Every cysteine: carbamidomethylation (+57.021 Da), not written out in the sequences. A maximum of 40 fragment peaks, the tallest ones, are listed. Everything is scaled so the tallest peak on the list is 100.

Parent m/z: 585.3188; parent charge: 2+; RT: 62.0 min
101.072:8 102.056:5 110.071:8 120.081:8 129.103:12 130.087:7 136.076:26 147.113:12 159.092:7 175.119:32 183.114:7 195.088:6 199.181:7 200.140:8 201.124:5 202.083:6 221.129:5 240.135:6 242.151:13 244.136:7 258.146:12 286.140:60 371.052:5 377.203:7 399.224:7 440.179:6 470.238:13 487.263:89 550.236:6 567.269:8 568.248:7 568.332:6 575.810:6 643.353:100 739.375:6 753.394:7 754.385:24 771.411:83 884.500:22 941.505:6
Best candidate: GDIIQGVPSQR
Assignment confidence: high
Modifications: none; Formula: C49H84N16O17; Monoisotopic mass: 1168.6200 Da; Precursor error: +2.6 ppm; Share of listed intensity explained: 70%; Bonds covered: 5 of 10; Measured neutral mass: 1168.623 Da
Peak identities: 175.119 (y1); 487.263 (y4); 643.353 (y6); 771.411 (y7); 884.500 (y8); 286.140 (b3); 399.224 (b4); 470.238 (y4-NH3); 754.385 (y7-NH3); 377.203 (y7-H2O++); 258.146 (a3); 242.151 (internal IQ); 101.072 (Q immonium)

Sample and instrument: enzyme=trypsin. The fragments were produced by HCD.